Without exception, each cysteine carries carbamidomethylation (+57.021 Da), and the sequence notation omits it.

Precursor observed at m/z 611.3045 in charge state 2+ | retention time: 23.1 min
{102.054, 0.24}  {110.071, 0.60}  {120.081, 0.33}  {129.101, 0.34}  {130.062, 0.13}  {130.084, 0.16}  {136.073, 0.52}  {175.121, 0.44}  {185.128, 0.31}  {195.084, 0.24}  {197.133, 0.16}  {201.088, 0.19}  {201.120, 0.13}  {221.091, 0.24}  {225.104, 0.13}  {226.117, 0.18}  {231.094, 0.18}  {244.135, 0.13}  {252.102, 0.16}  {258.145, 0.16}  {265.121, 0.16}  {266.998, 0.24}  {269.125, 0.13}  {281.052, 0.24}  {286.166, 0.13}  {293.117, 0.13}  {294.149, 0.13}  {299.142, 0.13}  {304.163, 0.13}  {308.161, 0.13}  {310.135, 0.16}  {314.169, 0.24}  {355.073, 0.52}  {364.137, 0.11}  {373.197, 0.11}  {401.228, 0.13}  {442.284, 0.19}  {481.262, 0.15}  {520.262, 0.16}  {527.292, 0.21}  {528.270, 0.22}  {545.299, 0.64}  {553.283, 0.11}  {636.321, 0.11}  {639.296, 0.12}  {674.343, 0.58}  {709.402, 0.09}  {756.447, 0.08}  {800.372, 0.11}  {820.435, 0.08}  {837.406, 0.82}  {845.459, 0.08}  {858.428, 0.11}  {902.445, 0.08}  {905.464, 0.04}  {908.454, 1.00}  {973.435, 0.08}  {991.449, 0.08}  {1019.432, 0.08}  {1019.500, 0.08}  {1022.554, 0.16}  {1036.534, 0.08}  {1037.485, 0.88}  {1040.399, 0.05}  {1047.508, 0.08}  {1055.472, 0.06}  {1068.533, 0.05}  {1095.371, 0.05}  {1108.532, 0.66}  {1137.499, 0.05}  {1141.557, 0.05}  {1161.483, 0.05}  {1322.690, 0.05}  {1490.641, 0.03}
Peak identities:
y1 +R: 175.121
y2 +E: 304.163
y4 +QI: 545.299
y5 +E: 674.343
y6 +Y: 837.406
y7 +A: 908.454
y8 +E: 1037.485
y9 +A: 1108.532
b2 +LA: 185.128
b3 +E: 314.169
b9: 1047.508
y4-H2O: 527.292
y4-NH3: 528.270
a9: 1019.500
int. AE: 201.088
imm. E: 102.054
imm. Y: 136.073
Call: LAEAYEQIER, 90%
Precursor error: -7.6 ppm
Matched intensity: 47%
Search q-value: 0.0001
From protein: Phospholipid-transporting ATPase (ATP11A, A0A5F9D9P4)
Position in protein: 567-576
Species: Oryctolagus cuniculus
Precursor neutral mass: 1220.594 Da
Order not shown by the fragments: Q7-I8

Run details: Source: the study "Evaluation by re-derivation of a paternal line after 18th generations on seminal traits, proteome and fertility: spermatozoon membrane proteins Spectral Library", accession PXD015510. The analysed material came from Oryctolagus cuniculus cuniculus. The proteins underwent trypsin digestion. The measurements were made on TripleTOF 5600.